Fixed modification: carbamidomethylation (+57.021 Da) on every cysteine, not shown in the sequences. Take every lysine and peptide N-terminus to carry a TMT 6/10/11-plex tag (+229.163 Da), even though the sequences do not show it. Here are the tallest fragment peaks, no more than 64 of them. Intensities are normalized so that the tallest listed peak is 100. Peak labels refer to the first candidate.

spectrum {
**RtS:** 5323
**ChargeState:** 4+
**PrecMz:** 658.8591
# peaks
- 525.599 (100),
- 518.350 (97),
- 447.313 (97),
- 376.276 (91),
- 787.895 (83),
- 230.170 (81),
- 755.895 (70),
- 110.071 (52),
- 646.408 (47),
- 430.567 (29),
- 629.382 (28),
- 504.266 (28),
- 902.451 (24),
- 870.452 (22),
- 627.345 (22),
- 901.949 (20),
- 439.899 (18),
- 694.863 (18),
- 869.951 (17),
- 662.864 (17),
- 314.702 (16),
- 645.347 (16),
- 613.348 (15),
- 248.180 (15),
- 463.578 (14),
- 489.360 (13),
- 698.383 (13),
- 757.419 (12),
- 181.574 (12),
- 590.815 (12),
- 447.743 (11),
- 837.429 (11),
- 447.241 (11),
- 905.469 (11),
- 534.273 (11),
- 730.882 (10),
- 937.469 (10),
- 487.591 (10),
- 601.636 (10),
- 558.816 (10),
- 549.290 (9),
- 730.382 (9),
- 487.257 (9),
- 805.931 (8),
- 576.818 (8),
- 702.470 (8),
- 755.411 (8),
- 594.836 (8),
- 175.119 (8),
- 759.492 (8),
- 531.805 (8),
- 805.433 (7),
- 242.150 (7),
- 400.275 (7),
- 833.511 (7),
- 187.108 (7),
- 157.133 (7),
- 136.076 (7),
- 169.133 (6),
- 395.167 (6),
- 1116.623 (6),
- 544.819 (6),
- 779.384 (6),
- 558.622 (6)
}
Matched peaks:
* 110.071 = imm(H)
* 136.076 = imm(Y)
* 230.170 = tag ion
* 242.150 = internal LQ
* 376.276 = y1
* 395.167 = internal HAAD
* 439.899 = b8 3+
* 447.313 = y2
* 463.578 = b9 3+
* 487.257 = b10 3+
* 487.591 = b10 3+ 13C
* 504.266 = b2-H2O
* 518.350 = y3
* 525.599 = b11 3+
* 534.273 = b6 2+
* 558.622 = b12 3+
* 590.815 = b7 2+
* 601.636 = b13 3+
* 629.382 = y4-NH3
* 646.408 = y4
* 694.863 = b9 2+
* 730.382 = b10 2+
* 730.882 = b10 2+ 13C
* 759.492 = y5
* 779.384 = b11-NH3 2+
* 787.895 = b11 2+
* 837.429 = b12 2+
* 901.949 = b13 2+
* 902.451 = b13 2+ 13C
* 937.469 = b14 2+
* 1116.623 = b7-CH4SO
What it could be:
* YERELM[+15.9949]LHAADVEALQAAK (almost certain, 99%)
PTMs: oxidation on M6
Intensity explained: 68%
From protein: Nucleoprotein TPR (Tpr, F6ZDS4)
Protein positions: 1156-1174
Taxon: Mus musculus
Order taken from the database: Y1-M6

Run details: Organism of origin: Mus musculus. The enzyme used for digestion was trypsin. These are HCD spectra acquired on Orbitrap Eclipse.